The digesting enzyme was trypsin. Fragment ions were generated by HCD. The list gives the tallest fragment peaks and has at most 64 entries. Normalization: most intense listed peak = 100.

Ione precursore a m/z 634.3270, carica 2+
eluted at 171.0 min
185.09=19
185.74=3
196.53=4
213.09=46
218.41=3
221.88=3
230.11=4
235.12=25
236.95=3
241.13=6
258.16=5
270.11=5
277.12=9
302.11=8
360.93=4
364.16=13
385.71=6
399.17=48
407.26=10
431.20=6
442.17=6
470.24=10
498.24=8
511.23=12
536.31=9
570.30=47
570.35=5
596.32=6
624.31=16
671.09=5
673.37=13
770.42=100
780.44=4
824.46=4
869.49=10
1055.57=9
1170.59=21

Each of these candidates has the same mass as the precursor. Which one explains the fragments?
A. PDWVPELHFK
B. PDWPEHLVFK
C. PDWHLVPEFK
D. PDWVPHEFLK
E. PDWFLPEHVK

D fits best. How many b and y ions match? 9 for A, 5 for B, 5 for C, 12 for D and 5 for E.

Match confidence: 99%
Peak annotations:
407.26: y3
536.31: y4
673.37: y5
770.42: y6
385.71: y6^2
869.49: y7
1055.57: y8
1170.59: y9
213.09: b2
399.17: b3
498.24: b4
431.20: b7^2
185.09: a2
470.24: a4
235.12: internal PH
277.12: internal EF
302.11: internal DW
364.16: internal PHE
511.23: internal PHEF
624.31: internal PHEFL